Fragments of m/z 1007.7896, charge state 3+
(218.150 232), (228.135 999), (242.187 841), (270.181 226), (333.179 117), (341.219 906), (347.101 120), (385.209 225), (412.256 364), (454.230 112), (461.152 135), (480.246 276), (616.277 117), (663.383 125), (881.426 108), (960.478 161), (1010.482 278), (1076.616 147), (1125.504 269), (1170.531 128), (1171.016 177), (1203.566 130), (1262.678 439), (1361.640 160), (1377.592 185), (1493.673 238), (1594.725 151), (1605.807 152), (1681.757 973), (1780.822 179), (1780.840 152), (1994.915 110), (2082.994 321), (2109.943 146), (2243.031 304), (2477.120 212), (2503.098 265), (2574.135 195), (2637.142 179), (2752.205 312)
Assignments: 663.383 is y7, 1076.616 is y11, 1262.678 is y13 +GE, 1605.807 is y16 +DEV, 960.478 is y19++ +ANE, 2082.994 is y20 +Y, 2243.031 is y21 +C[Carbamidomethyl], 1203.566 is y22++ +Y, 2477.120 is y23 +A, 2637.142 is y24 +C[Carbamidomethyl], 2752.205 is y25 +D, 270.181 is b2 +[Carbamidomethyl]-LV, 385.209 is b3 +D, 616.277 is b5 +C[Carbamidomethyl]A, 242.187 is a2, 228.135 is int. AGV, 347.101 is int. DC[Carbamidomethyl]A
Sequences that fit:
1. [Carbamidomethyl]-LVDC[Carbamidomethyl]AYC[Carbamidomethyl]YANEDEVGEGLKDAFAAGVK [35%]
Neutral mass: 3020.347 Da

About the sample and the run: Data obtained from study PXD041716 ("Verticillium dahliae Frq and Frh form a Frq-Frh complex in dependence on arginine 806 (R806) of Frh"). The analysed material came from Verticillium dahliae JR2. Mycelia grown 2 days in simulated xylem medium in light; GFP-trap pull-down; chloroform-methanol extraction; trypsin digestion with RapiGest; StageTip cleanup; LC-MS/MS on Q Exactive HF (HCD); MaxQuant/Perseus label-free analysis. The sample was digested using trypsin. The experiment used Q Exactive HF as its mass spectrometer. Charge deconvolution was applied to those fragments whose charge was readable.